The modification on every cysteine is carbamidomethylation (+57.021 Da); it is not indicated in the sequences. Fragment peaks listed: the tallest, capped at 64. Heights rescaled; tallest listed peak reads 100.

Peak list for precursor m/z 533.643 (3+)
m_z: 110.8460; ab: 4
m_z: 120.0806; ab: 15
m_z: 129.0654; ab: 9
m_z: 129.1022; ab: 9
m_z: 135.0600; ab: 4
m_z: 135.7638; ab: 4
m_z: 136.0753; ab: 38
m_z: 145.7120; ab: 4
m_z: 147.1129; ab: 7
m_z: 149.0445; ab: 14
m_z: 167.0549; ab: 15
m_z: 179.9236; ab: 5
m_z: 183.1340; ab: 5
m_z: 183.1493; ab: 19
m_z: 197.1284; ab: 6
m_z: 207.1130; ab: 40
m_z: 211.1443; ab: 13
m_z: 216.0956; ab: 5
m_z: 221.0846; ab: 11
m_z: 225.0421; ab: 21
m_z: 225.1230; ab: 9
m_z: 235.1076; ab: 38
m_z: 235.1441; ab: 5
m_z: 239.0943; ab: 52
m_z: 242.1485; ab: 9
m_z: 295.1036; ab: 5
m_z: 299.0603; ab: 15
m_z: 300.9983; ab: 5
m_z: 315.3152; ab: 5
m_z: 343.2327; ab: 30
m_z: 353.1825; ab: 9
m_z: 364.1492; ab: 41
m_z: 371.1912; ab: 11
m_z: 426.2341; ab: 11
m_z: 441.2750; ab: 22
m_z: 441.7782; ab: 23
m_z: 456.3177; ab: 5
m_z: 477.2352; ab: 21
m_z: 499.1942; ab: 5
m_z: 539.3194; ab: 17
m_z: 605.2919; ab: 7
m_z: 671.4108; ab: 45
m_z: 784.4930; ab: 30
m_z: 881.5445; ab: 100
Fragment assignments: 147.1129 (y1 +K), 343.2327 (y3 +PV), 456.3177 (y4 +L), 671.4108 (y6 +SQ), 784.4930 (y7 +L), 881.5445 (y8 +P), 441.2750 (y8(2+)), 235.1076 (b2 +AY), 364.1492 (b3 +E), 477.2352 (b4 +L), 605.2919 (b5 +Q), 129.1022 (y1-H2O), 207.1130 (a2), 183.1493 (IP-CO internal), 197.1284 (PV internal), 211.1443 (IP internal), 216.0956 (SQ internal), 242.1485 (LQ internal), 353.1825 (ELQ-H2O internal), 371.1912 (ELQ internal), 426.2341 (PLSQ internal), 539.3194 (PLSQL internal), 136.0753 (immonium Y), 441.7782 (y8(2+) M+1)
Proposed peptides:
1. AYELQIPLSQLPVK (high)
Modified residues: none
Molecular formula: C75H123N17O21
Explained intensity: 72%
Backbone bonds with an ion: 10 of 13
From protein: Uncharacterized protein (SAMN05444388_10735, A0A1M5QID9)
Species: Flavobacterium johnsoniae
Residues the ladder does not order: A1-Y2, S9-Q10, P12-V13

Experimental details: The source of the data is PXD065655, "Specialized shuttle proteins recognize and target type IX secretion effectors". Taxonomy: Flavobacterium johnsoniae. Experimental condition: strain: CJ1827 (streptomycin-resistant derivative of ATCC 17061); material: cell lysate; medium: Casitone Yeast Extract (CYE); extract: anti-GFP co-immunoprecipitation after DSSO cross-linking. Digested with trypsin. Acquired on Q Exactive Plus. The peak lists were processed by MaxQuant, which moves fragments of known charge to their 1+ m/z.